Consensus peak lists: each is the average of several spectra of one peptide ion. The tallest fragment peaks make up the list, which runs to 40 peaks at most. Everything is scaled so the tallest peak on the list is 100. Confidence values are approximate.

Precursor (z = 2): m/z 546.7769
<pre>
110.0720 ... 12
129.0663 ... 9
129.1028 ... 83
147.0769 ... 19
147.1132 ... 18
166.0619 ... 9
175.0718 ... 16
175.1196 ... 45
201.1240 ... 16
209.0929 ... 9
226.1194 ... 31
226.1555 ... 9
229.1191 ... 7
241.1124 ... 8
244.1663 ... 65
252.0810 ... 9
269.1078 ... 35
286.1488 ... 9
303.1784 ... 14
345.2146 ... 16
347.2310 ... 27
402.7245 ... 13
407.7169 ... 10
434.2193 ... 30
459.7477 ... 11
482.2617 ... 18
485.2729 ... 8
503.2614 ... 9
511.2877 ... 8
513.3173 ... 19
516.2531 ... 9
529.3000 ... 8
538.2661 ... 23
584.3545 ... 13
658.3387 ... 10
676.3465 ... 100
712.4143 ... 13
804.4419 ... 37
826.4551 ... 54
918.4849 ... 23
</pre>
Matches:
1) SSNKELMQR - 99%
Mods: none; Molecular formula: C43H77N15O16S; Calculated monoisotopic mass: 1091.5393 Da; Bond coverage: 7 of 8
Annotated peaks: a2 147.0769, b2 175.0718, y1 175.1196, y2-NH3 286.1488, y2 303.1784, y6^2 402.7245, y3 434.2193, y7^2 459.7477, internal-NKEL 485.2729, y8^2 503.2614, y4-H2O 529.3000, parent-NH3^2 538.2661, y5-H2O 658.3387, y5 676.3465, y6 804.4419, y7 918.4849

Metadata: The sample material stems from Escherichia coli. The fragments were produced by HCD.